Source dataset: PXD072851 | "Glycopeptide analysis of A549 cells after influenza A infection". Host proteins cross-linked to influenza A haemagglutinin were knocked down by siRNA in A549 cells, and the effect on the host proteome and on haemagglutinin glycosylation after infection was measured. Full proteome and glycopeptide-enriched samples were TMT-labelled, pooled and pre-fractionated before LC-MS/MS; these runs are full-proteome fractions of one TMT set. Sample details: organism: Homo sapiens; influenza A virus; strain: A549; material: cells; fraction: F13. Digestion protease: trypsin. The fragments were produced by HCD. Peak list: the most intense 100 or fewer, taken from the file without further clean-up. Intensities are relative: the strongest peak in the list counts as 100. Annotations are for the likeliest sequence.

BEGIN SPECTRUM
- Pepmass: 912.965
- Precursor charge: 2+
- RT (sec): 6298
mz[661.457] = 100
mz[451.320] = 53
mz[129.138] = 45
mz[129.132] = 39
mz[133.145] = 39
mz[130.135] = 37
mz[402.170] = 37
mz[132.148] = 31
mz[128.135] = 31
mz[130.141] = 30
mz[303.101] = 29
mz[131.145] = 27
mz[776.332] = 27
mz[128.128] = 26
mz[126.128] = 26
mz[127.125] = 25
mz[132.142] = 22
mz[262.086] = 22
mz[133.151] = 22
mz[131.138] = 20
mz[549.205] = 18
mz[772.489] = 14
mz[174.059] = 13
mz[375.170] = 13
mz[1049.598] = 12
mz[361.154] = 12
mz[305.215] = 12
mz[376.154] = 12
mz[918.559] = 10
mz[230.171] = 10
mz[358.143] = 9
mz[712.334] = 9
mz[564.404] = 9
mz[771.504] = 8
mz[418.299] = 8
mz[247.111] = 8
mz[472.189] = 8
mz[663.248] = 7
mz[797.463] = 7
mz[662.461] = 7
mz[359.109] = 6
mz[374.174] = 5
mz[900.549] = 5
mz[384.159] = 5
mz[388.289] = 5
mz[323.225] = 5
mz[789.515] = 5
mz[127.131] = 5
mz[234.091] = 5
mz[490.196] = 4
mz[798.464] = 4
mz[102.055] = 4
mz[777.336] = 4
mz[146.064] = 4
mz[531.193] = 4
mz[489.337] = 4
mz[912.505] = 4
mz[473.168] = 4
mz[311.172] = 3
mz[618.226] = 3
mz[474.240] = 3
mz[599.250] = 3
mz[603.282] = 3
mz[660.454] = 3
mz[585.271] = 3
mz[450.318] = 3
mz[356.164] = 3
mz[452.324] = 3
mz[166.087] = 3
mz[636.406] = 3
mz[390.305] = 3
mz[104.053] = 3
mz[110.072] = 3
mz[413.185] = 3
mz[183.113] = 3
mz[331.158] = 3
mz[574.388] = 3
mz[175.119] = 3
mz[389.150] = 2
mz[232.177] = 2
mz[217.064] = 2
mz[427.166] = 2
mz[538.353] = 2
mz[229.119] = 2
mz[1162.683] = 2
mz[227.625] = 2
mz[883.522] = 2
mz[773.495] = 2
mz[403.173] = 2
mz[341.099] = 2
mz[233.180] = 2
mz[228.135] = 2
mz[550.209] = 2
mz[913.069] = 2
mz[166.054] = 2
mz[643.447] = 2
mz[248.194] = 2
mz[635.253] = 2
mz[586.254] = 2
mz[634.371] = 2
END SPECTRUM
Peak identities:
ion	m/z
y1 +K[TMTpro]	451.320
y2 +I	564.404
y3 +P	661.457
y4 +Q	789.515
y5 +E	918.559
y6 +M	1049.598
y7 +L	1162.683
b1 +[Acetyl]-M	174.059
b2 +E	303.101
b3 +V	402.170
b4 +M[Oxidation]	549.205
b5 +N	663.248
b6 +L	776.332
y3-H2O	643.447
y4-H2O	771.504
y4-NH3	772.489
y5-H2O	900.549
b3-H2O	384.159
b4-H2O	531.193
b5-CH4SO	599.250
b6-CH4SO	712.334
a1	146.064
a3	374.174
a5	635.253
internal NL	228.135
internal EV	229.119
internal M[Oxidation]N-CO	234.091
internal VM[Oxidation]	247.111
internal M[Oxidation]N	262.086
internal EVM[Oxidation]-H2O	358.143
internal VM[Oxidation]N	361.154
internal M[Oxidation]NL	375.170
internal EVM[Oxidation]	376.154
internal MEQ	389.150
internal VM[Oxidation]NL	474.240
internal EVM[Oxidation]N	490.196
imm E	102.055
imm M	104.053
tag ion	305.215
reporter	126.128
reporter	127.125
reporter	127.131
reporter	128.128
reporter	128.135
reporter	129.132
reporter	129.138
reporter	130.135
reporter	130.141
reporter	131.138
reporter	131.145
reporter	132.142
reporter	132.148
reporter	133.145
reporter	133.151
b3 isotope	403.173
y1 isotope	452.324
b4 isotope	550.209
y3 isotope	662.461
y4-NH3 isotope	773.495
b6 isotope	777.336
Possible identities:
* [Acetyl]-MEVM[Oxidation]NLMEQPIK[TMTpro] (0.99)
Modified residues: acetylation on the N-terminus, oxidation on M4 and a TMTpro tag on K12
Chemical formula: C72[13C]7H134N16[15N]2O24S3
Monoisotopic mass: 1823.9156 Da
Explained intensity: 87%
Bonds covered: 11 of 11
Residues whose order the peaks leave open: none